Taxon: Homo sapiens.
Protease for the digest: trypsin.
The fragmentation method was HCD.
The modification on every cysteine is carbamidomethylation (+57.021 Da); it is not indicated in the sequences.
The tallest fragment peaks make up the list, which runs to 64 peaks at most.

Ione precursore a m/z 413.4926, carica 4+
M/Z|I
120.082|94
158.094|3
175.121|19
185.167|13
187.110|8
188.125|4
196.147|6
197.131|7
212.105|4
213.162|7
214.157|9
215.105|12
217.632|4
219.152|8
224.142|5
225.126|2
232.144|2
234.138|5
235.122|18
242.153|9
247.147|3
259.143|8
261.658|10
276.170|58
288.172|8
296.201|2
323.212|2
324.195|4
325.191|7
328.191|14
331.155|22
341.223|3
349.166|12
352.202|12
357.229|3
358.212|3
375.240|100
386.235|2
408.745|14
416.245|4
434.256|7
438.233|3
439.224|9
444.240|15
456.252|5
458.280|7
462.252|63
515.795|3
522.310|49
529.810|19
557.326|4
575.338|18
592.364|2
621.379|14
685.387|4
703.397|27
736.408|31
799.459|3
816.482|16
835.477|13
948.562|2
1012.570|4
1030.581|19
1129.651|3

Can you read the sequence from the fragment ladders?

Given a precursor m/z of 413.4926 and a charge of 4+, the neutral mass equals 1649.941 Da.

The y series is read from the C-terminus and starts from water plus a proton (19.018):
y1 175.121: +156.103 = R
y2 276.170: +101.049 = T
y3 375.240: +99.070 = V
y4 522.310: +147.070 = F
y5 621.379: +99.069 = V
y6 736.408: +115.029 = D
y7 835.477: +99.069 = V
y8 948.562: +113.085 = L/I
What is left from the last y ion to MH+: 702.39 = an unassigned stretch

b series, read from the N-terminus, starting from a proton (1.007):
b2 235.122: +234.115 = a gap that fits A + Y, or F + S, or H + P (order open)
b3 349.166: +114.044 = N
b4 462.252: +113.086 = L/I
b5 575.338: +113.086 = L/I
b6 703.397: +128.059 = Q
b7 816.482: +113.085 = L/I
b9 1030.581: +214.099 = a gap that fits D + V (order open)
b10 1129.651: +99.070 = V

So far the sequence reads [234.115 Da]NLLQLVDVFVTR, with masses in place of the unread parts. Read L as L or I.

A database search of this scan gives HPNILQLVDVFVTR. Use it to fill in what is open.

HP weighs 234.112, for the gap of 234.115.
Peptide mass: 1649.925 Da (calculated).

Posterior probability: 99%
Interpreted peaks: 120.082 (Imm-F), 158.094 (y1-17), 175.121 (y1), 185.167 (int LV-28), 187.110 (int VD-28), 188.125 (y3^2), 212.105 (int PN), 213.162 (int LV), 214.157 (int LQ-28), 215.105 (int VD), 219.152 (int VF-28), 235.122 (b2), 242.153 (int LQ), 247.147 (int VF), 259.143 (y2-17), 261.658 (y4^2), 276.170 (y2), 288.172 (b5^2), 325.191 (int PNI), 328.191 (int LVD), 331.155 (b3-18), 341.223 (int NIL), 349.166 (b3), 352.202 (b6^2), 357.229 (y3-18), 358.212 (y3-17), 375.240 (y3), 408.745 (b7^2), 434.256 (a4), 444.240 (b4-18), 456.252 (int QLVD), 458.280 (b8^2), 462.252 (b4), 515.795 (b9^2), 522.310 (y4), 529.810 (y9-18^2), 557.326 (b5-18), 575.338 (b5), 621.379 (y5), 685.387 (b6-18), 703.397 (b6), 736.408 (y6), 799.459 (b7-17), 816.482 (b7), 835.477 (y7), 948.562 (y8), 1012.570 (b9-18), 1030.581 (b9), 1129.651 (b10)